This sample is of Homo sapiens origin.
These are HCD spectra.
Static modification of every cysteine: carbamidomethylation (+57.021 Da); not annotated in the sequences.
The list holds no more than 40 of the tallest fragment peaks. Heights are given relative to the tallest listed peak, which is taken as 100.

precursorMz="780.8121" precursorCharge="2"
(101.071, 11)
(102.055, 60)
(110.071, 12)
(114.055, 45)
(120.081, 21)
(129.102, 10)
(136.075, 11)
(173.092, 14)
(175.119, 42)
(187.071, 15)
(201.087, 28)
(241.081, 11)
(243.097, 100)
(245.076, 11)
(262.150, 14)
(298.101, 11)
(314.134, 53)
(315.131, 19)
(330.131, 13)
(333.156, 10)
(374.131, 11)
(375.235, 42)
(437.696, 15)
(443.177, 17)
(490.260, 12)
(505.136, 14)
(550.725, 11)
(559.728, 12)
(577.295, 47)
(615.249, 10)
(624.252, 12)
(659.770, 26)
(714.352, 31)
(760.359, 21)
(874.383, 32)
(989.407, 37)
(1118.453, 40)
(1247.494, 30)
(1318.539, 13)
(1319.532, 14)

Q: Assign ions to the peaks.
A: y1 +R 175.119; y3 +TV 375.235; y4 +D 490.260; y5 +S 577.295; y6 +H 714.352; y7 +C 874.383; y7²⁺ 437.696; y8 +D 989.407; y9 +E 1118.453; y9²⁺ 559.728; y10 +E 1247.494; y10²⁺ 624.252; y11 +A 1318.539; y11²⁺ 659.770; b1 +[Acetyl]-A 114.055; b2 +E 243.097; b3 +A 314.134; b4 +E 443.177; y9-H2O²⁺ 550.725; y10-H2O²⁺ 615.249; int. EA-CO 173.092; int. EA 201.087; int. ED 245.076; int. EAE 330.131; immonium E 102.055; immonium H 110.071; y11 iso1 1319.532

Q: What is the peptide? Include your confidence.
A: [Acetyl]-AEAEEDCHSDTVR (99%)

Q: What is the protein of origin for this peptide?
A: F-box only protein 9 (FBXO9, Q9UK97), residues 12 to 24.

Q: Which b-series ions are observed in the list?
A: b1, b2, b3 and b4.

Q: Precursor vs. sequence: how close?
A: Against the calculated m/z of 780.8152, the error is -3.9 ppm.

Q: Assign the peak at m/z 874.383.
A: The ion observed at m/z 874.383 is y7. It represents the last 7 residues (CHSDTVR), charge 1+.